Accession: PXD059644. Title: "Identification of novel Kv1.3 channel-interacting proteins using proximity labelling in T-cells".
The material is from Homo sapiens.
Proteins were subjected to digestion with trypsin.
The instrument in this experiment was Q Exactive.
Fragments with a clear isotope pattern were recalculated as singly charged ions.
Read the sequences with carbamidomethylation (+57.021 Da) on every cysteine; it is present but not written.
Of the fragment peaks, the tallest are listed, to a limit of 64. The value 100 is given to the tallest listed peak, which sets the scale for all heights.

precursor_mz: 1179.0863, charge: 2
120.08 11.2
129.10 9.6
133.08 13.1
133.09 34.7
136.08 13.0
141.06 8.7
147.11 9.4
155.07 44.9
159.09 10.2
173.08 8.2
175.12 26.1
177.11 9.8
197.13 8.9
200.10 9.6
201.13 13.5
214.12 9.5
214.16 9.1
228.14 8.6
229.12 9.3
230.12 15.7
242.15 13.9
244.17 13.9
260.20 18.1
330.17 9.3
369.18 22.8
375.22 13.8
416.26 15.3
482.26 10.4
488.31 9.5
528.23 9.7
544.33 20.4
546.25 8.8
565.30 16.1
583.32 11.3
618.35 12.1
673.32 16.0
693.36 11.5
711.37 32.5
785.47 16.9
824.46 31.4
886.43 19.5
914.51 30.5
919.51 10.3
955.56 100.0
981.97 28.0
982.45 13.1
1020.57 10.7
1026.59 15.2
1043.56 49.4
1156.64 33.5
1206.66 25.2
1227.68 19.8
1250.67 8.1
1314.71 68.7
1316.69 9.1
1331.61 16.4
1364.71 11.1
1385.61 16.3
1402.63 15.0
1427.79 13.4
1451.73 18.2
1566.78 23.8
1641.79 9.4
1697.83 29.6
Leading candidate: NVSTGDVNVEMNAAPGVDLTQLL [60%]
Neutral mass: 2356.158 Da
Fragment annotation:
214.12 → b2
673.32 → b7
886.43 → b9
955.56 → y9
1026.59 → y10
1331.61 → b13
1385.61 → b14-NH3
1402.63 → b14